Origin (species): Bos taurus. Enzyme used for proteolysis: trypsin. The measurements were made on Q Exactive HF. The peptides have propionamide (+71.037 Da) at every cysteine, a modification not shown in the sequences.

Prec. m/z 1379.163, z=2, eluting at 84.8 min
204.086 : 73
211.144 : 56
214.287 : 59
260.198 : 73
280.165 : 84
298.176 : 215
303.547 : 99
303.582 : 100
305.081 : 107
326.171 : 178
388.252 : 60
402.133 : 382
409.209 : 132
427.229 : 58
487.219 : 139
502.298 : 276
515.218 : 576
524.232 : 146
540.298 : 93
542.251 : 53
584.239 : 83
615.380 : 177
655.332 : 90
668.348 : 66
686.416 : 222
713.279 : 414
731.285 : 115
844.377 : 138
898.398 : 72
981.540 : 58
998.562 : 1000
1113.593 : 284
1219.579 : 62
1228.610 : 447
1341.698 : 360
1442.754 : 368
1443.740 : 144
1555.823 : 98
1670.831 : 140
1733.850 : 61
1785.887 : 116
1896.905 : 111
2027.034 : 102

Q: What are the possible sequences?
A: [+42.0106]-M[+15.9949]DPLSELQDDLTLDDPSQALNQLK (very strong, 99%)

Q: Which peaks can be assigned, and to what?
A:
internal PL	211.144
y2	260.198
internal PLS-H2O	280.165
internal PLS	298.176
b2	305.081
internal DPL	326.171
y3	388.252
b3	402.133
internal QALN	427.229
a4	487.219
y4	502.298
b4	515.218
b5-H2O	584.239
y5	615.380
y6	686.416
b6-H2O	713.279
b6	731.285
b7	844.377
y9-NH3	981.540
y9	998.562
y10	1113.593
y11	1228.610
y12	1341.698
y13	1442.754
y14	1555.823
y15	1670.831
y16	1785.887
y17-NH3	1896.905
y18	2027.034

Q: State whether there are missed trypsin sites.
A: No, none.

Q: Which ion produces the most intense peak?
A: Peak m/z 998.562 -> y9: the last 9 residues (PSQALNQLK), charge 1+.

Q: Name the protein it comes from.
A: Rho GTPase activating protein 1 (ARHGAP1, A0AAA9SMB1), residues 1 to 24.

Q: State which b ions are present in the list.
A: b2, b3, b4, b6 and b7.